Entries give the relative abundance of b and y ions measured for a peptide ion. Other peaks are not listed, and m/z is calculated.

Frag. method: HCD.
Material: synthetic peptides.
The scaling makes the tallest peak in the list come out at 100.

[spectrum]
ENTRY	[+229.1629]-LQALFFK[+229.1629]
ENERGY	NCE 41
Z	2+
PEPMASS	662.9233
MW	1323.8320
m/z,intensità,assegnazione
343.254,81.98,b1
376.276,64.99,y1
471.313,100.00,b2
523.344,60.99,y2
542.350,97.02,b3
655.434,75.00,b4
670.413,54.98,y3
783.497,24.00,y4
802.502,35.01,b5
854.534,22.00,y5
949.571,9.00,b6
982.592,16.00,y6

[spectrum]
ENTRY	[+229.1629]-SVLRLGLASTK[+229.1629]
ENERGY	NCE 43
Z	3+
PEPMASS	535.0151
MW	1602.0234
m/z,intensità,assegnazione
239.165,2.00,y2++
317.202,35.01,b1
318.200,5.00,y4++
343.232,41.99,b4++
376.276,81.01,y1
416.271,91.02,b2
428.284,11.00,b6++
477.323,54.98,y2
484.826,9.00,b7++
520.345,25.00,b8++
529.355,62.01,b3
537.845,5.00,y8++
563.861,11.00,b9++
564.355,100.00,y3
594.387,8.00,y9++
614.385,10.00,b10++
635.393,83.01,y4
643.922,12.00,y10++
685.456,4.00,b4
748.477,15.00,y5
805.498,36.01,y6
855.561,4.00,b6
918.582,20.00,y7
968.645,4.00,b7
1039.682,3.00,b8

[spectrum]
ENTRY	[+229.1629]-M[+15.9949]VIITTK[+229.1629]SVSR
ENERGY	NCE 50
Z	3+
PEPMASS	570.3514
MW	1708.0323
m/z,intensità,assegnazione
175.119,100.00,y1
262.151,17.00,y2
361.219,10.00,y3
377.206,24.00,b1
403.258,14.00,y5++
448.251,16.00,y4
453.782,20.00,y6++
476.274,20.00,b2
504.306,8.00,y7++
560.848,8.00,y8++
589.358,11.00,b3
666.924,4.00,y10++
702.442,3.00,b4
805.509,9.00,y5
904.538,2.00,b6
906.557,10.00,y6
1007.605,26.00,y7
1120.689,22.00,y8
1233.773,8.00,y9

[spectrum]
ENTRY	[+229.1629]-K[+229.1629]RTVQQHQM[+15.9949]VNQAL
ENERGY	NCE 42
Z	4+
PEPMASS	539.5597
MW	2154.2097
m/z,intensità,assegnazione
132.102,27.00,y1
203.139,9.00,y2
357.906,1.00,b5+++
372.268,2.00,b2++
400.592,12.00,b6+++
446.279,58.01,b7+++
472.326,3.00,b4++
488.965,100.00,b8+++
536.356,13.00,b5++
537.977,39.99,b9+++
570.999,2.00,b10+++
600.385,58.01,b6++
609.014,7.00,b11+++
668.914,66.02,b7++
732.944,20.00,b8++
806.461,4.00,b9++
1199.762,2.00,b6

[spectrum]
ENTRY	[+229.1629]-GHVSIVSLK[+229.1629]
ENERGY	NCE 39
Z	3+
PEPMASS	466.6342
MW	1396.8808
m/z,intensità,assegnazione
212.629,14.00,b2++
262.163,18.01,b3++
287.192,8.00,b1
305.679,85.99,b4++
362.221,5.00,b5++
376.276,71.00,y1
424.251,100.00,b2
489.360,32.01,y2
523.319,18.99,b3
576.392,93.02,y3
610.351,50.98,b4
675.460,36.01,y4
723.435,10.00,b5
788.544,5.00,y5

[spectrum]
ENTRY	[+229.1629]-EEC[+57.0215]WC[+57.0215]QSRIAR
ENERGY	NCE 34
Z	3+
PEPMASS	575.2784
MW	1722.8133
m/z,intensità,assegnazione
175.119,100.00,y1
246.156,18.01,y2
258.174,3.00,y4++
301.690,8.00,y5++
359.213,11.00,b1
359.240,14.00,y3
365.720,11.00,y6++
445.735,6.00,y7++
488.255,40.99,b2
515.341,2.00,y4
538.775,13.00,y8++
602.373,4.00,y5
618.790,41.99,y9++
648.286,98.00,b3
683.297,56.98,b8++
739.840,22.00,b9++
775.358,58.01,b10++
834.365,26.00,b4
994.396,8.00,b5

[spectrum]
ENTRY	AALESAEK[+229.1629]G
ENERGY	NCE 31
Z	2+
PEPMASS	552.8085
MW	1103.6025
m/z,intensità,assegnazione
143.081,11.00,b2
256.166,32.01,b3
385.208,13.00,b4
425.229,5.00,y6++
433.297,32.01,y2
472.240,5.00,b5
543.277,6.00,b6
562.340,50.98,y3
633.377,42.99,y4
720.409,100.00,y5
849.452,38.99,y6
962.536,8.00,y7